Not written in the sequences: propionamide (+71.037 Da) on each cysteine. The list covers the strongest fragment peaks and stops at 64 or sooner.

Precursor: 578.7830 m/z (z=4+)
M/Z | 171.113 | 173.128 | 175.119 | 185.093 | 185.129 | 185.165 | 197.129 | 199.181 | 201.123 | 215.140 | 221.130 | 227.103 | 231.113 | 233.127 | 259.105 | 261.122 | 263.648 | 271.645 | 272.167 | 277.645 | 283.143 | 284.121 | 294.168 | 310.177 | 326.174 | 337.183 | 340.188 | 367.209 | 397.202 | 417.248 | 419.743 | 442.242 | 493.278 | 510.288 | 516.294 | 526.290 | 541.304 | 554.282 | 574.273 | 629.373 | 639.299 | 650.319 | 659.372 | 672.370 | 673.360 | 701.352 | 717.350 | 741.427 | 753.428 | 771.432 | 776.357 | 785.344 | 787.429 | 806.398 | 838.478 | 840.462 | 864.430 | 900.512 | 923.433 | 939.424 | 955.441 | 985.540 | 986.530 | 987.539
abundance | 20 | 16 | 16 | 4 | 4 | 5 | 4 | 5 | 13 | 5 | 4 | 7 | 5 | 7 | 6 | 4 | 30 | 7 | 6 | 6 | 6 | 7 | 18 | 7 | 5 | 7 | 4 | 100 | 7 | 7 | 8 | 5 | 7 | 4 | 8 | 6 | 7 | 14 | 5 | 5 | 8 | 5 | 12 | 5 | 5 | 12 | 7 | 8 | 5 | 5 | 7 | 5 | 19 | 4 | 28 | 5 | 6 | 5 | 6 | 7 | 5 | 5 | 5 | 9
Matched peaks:
277.645  b4++
294.168  b2
310.177  y2
526.290  a4
554.282  b4
639.299  y5
673.360  a5
701.352  b5
776.357  y6
806.398  y13++
923.433  y7
Rank 1: RHPYFYGP(ox)ELLFHAEEYK (20%); RHPYFYGPELLFH(ox)AEEYK (10%)
The peaks do not settle the modification site.
Neutral mass: 2311.103 Da

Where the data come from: The sample was digested using trypsin. The spectra come from Orbitrap Exploris 240, and fragmentation was by HCD.